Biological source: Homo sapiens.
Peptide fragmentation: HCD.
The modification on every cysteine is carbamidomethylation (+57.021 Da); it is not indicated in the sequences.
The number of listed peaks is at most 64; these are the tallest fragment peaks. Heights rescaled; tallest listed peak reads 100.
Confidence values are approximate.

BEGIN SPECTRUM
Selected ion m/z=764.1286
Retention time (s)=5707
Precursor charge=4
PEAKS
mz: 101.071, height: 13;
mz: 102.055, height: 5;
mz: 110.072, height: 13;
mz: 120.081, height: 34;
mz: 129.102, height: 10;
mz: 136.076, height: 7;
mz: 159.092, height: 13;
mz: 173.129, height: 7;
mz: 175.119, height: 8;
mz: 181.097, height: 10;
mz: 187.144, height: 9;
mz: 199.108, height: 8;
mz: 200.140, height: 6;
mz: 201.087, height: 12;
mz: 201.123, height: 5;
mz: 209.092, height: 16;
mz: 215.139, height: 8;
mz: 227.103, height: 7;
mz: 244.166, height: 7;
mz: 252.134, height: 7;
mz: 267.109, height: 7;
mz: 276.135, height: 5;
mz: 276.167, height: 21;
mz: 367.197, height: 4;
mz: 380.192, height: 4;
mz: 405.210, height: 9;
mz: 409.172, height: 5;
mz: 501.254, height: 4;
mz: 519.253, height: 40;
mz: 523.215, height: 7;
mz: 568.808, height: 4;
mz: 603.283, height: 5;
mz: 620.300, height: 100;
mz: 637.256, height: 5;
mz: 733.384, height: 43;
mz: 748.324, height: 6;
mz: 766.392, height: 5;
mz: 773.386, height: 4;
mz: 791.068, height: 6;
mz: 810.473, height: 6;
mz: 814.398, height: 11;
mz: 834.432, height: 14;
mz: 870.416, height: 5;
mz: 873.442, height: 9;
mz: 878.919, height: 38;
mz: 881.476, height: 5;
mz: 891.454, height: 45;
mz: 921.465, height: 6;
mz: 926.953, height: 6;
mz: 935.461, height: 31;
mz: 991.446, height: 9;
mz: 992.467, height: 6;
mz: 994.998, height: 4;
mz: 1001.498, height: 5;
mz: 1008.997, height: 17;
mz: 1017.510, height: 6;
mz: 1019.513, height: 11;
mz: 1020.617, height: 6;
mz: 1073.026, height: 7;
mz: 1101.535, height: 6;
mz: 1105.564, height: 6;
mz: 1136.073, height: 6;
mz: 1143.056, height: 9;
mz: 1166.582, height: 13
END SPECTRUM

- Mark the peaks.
  Imm-Q 101.071, a1 102.055, Imm-H 110.072, Imm-F 120.081, Imm-W 159.092, y1 175.119, int(LT-CO) 187.144, a2 199.108, int(AE) 201.087, b2-H2O 209.092, int(LT) 215.139, b2 227.103, int(HE) 267.109, int(FQ) 276.135, y2 276.167, y6(2+) 367.197, int(HEI) 380.192, y3 405.210, b4-H2O 409.172, y9-H2O(2+) 501.254, y4 519.253, b5-H2O 523.215, y5 620.300, b6-H2O 637.256, y6 733.384, y13(2+) 773.386, b14-H2O(2+) 814.398, y7 834.432, y8-H2O 873.442, b15-H2O(2+) 878.919, y8 891.454, b16-H2O(2+) 935.461, b9-H2O 991.446, y9-H2O 1001.498, b17-H2O(2+) 1008.997, y9 1019.513, b18-H2O(2+) 1073.026, b19-H2O(2+) 1101.535, y19(2+) 1136.073, y10 1166.582

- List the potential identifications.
  EPAENNKPELTWVHEIFQGTLTNETR (99%)

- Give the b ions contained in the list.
  b2.

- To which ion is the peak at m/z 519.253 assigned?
  The peak at m/z 519.253 is the ion y4, which here means the last 4 residues (NETR), charge 1+.

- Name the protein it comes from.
  Ubiquitin carboxyl-terminal hydrolase 46 (USP46, P62068), residues 156 to 181.

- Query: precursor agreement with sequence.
  Using the theoretical m/z of 764.1295, one obtains an error of -1.2 ppm.